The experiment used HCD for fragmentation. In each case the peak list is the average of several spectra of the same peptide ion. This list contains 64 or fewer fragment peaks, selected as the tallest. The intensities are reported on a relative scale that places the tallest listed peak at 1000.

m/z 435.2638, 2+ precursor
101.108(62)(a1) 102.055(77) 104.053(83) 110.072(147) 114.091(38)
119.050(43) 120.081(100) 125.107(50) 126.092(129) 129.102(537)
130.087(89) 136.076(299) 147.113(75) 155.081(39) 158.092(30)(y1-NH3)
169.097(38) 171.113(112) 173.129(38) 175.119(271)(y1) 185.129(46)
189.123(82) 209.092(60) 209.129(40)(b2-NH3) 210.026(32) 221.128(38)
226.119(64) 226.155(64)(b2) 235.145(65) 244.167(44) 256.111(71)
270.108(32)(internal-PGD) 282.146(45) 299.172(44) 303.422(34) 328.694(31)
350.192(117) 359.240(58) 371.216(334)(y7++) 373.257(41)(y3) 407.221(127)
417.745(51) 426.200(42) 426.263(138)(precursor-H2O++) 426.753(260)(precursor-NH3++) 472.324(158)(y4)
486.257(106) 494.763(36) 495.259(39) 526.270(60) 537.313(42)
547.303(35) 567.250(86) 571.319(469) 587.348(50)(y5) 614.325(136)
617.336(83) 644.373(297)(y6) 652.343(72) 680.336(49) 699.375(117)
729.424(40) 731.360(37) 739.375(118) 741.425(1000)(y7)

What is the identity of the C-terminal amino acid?
R, arginine.

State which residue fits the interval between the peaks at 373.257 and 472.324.
Subtraction gives 99.067, which matches the residue mass of valine (V) (99.068).

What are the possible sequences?
KPGDVVVR
ID confidence: 99%
Runners-up: -

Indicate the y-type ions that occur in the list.
y1, y3, y4, y5, y6 and y7.

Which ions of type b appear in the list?
b2.

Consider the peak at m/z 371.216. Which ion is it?
The ion observed at m/z 371.216 is y7++. It represents the last 7 residues (PGDVVVR), charge 2+.

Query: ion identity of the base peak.
For m/z 741.425, the assignment is y7: the last 7 residues (PGDVVVR), charge 1+.